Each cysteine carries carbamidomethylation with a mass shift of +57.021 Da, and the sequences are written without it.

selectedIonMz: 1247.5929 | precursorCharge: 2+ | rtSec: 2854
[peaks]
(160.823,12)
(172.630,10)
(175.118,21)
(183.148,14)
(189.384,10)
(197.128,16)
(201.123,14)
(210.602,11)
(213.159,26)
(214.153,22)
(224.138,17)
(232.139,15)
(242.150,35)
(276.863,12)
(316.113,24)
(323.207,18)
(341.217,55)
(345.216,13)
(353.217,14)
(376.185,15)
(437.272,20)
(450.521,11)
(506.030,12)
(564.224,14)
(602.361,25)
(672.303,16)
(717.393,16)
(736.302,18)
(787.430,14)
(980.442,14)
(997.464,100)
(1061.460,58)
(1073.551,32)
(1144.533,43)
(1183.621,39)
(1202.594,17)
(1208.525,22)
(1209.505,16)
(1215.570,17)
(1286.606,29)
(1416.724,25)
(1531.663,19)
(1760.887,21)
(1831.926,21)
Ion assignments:
175.12 y1
232.14 y2
736.30 y6
1061.46 y9
1208.53 y10
242.15 b2
341.22 b3
787.43 b7
672.30 y6-CH4SO
997.46 y9-CH4SO
1144.53 y10-CH4SO
1215.57 y11-CH4SO
1286.61 y12-CH4SO
224.14 b2-H2O
323.21 b3-H2O
437.27 b4-NH3
214.15 a2
316.11 EDA internal
376.19 LFD internal
Ranked matches:
- QIVLFDAIEDAAFPEVNNM[+15.9949]EGR	fairly confident
Modifications: oxidation on M19
Formula: C109H168N28O37S
Calculated mass: 2493.1846 Da
Precursor mass error: -5.3 ppm
Cleavages seen: 8 of 21
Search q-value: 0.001
Protein match: Phosphoenolpyruvate carboxylase (Fjoh_2806, A5FG47)
Position in protein: 91-112

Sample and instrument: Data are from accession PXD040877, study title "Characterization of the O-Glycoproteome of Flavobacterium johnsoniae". Organism: Flavobacterium johnsoniae UW101. Experimental condition: strain: UW101; material: soluble fraction; extract: SDS-PAGE gel bands, trypsin digest. Enzyme used for proteolysis: trypsin. The mass spectrometer was Orbitrap Fusion Lumos.